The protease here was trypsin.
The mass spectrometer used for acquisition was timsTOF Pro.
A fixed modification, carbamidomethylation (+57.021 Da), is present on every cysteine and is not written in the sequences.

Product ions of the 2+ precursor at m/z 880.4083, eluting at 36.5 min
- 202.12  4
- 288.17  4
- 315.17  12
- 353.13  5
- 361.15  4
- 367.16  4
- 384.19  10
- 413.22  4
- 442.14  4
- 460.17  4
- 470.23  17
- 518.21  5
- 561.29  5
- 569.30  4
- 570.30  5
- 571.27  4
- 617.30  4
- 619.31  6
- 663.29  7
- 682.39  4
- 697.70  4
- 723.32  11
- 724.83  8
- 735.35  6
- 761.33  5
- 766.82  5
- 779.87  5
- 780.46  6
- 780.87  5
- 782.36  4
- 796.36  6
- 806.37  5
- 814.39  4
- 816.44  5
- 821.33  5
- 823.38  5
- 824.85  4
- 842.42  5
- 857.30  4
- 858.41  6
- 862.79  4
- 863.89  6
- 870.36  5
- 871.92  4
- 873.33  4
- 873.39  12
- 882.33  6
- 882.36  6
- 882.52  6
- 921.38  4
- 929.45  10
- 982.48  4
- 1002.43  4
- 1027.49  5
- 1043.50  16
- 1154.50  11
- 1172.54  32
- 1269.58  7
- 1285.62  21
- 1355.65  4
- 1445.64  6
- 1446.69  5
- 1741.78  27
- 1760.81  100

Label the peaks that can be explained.
y10 1172.54 | y11 1285.62 | y4 470.23 | y9 1043.50 | b3 315.17 | y12++ 723.32 | y8 929.45 | y12 1445.64 | y13++ 779.87 | y14++ 823.38 | y7 842.42 | int SLC 361.15 | y5 569.30 | y6 682.39 | y14-H2O++ 814.39

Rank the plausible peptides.
NSLCIENSCIVAHDK
Confidence: very strong
Lower-ranked matches: nothing close